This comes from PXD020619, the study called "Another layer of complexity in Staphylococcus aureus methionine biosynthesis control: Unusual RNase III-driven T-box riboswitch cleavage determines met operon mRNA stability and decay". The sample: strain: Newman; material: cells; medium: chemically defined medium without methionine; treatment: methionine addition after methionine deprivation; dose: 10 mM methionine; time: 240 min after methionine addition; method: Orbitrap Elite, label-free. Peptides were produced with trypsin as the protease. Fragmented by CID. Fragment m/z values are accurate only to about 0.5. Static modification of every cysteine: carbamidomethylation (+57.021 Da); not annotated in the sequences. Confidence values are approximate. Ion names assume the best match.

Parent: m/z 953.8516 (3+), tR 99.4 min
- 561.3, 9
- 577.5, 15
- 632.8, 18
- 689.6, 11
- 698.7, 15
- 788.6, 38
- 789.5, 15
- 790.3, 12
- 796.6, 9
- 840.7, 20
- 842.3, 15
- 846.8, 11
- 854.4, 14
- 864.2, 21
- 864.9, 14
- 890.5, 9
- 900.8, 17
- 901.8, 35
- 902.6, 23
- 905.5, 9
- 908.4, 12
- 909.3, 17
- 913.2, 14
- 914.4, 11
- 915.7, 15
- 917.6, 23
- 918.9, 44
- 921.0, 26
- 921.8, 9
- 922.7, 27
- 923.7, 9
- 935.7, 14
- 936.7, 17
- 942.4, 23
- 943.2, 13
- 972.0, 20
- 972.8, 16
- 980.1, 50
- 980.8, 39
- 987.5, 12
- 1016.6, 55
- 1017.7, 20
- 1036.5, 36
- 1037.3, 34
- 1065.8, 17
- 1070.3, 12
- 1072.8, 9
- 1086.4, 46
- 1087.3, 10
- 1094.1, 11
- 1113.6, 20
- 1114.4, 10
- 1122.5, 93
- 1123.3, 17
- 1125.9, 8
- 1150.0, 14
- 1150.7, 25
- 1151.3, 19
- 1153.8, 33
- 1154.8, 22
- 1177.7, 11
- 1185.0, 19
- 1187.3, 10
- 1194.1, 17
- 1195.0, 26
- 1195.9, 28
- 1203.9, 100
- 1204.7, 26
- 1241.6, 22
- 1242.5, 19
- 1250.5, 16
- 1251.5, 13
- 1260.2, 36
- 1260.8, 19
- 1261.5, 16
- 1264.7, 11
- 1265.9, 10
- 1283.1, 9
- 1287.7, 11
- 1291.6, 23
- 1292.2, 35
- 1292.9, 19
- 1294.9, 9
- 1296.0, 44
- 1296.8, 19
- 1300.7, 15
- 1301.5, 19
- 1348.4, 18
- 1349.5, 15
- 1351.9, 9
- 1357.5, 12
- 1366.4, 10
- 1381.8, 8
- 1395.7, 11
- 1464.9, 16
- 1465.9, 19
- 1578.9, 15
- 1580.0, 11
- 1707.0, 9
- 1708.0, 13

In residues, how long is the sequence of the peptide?
It contains 26 residues.

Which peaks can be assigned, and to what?
| m/z | ion |
|---|---|
| 561.3 | y5 |
| 689.6 | y6 |
| 788.6 | y7 |
| 789.5 | y7 isotope |
| 842.3 | y15 2+ |
| 901.8 | y8 |
| 902.6 | y8 isotope |
| 917.6 | b9 |
| 922.7 | b17 2+ |
| 980.1 | b18 2+ |
| 1016.6 | y9 |
| 1017.7 | y9 isotope |
| 1036.5 | b19 2+ |
| 1086.4 | b20 2+ |
| 1122.5 | y20 2+ |
| 1153.8 | y10 |
| 1154.8 | y10 isotope |
| 1177.7 | b11 |
| 1203.9 | y21 2+ |
| 1250.5 | b23 2+ |
| 1260.2 | y22 2+ |
| 1264.7 | b12 |
| 1265.9 | b12 isotope |
| 1296.0 | y23 2+ |
| 1300.7 | b24 2+ |
| 1351.9 | b13 |
| 1357.5 | b25 2+ |
| 1395.7 | y12 |
| 1464.9 | b14 |
| 1578.9 | b15 |
| 1580.0 | b15 isotope |
| 1707.0 | b16 |

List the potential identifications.
VGIALYGSRPYSSLNQHDIVQSLTLK (0.99)

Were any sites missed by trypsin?
Count: 0.

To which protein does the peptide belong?
Alanine racemase (alr2, A0A0H3K8K8), residues 214 to 239.

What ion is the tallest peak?
The ion y21 2+ gives the peak at m/z 1203.9; it corresponds to the last 21 residues (YGSRPYSSLNQHDIVQSLTLK), charge 2+.